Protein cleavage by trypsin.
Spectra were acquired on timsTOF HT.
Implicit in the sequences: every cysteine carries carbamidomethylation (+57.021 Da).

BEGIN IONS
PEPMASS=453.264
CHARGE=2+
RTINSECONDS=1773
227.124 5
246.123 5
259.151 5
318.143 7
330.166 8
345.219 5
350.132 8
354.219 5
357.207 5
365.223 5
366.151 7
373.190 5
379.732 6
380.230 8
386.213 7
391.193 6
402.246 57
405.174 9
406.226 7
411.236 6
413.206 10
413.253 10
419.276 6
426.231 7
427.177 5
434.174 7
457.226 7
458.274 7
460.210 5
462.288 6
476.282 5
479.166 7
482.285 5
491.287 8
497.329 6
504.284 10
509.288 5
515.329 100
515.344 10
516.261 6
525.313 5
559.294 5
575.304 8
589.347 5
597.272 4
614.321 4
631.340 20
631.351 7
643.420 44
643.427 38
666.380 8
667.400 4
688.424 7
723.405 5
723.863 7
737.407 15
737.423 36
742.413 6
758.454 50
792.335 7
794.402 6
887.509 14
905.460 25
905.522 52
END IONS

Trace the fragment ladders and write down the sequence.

The precursor at m/z 453.264, charge 2+, has a neutral mass of 904.513 Da.

y ions: C-terminus first, starting mass water plus a proton (19.018):
y(n) 345.219: +326.201 = an unresolved gap
y(n) 402.246: +57.027 = G
y(n) 515.329: +113.083 = L/I
y(n) 643.427: +128.098 = K
y(n) 758.454: +115.027 = D
End of the y ladder to MH+: 147.07 = F

Start at 1.007 (a proton) and follow the b series from the N-terminus:
b(n) 391.193: +390.186 = an unresolved gap
b(n) 504.284: +113.091 = L/I

That gives FDKLG[326.201 Da]; these steps do not settle the rest. Read L as L or I.

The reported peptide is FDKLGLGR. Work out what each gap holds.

- LGR: calculated 326.207, observed 326.201
Total: 904.513 Da calculated, 904.513 Da from the precursor.

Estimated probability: 99%
Annotated peaks: y3 = 345.219 | b7-H2O^2 = 357.207 | b3-H2O = 373.190 | y7^2 = 379.732 | b3 = 391.193 | y4 = 402.246 | b4 = 504.284 | y5 = 515.329 | y6 = 643.427 | y7 = 758.454 | precursor = 905.522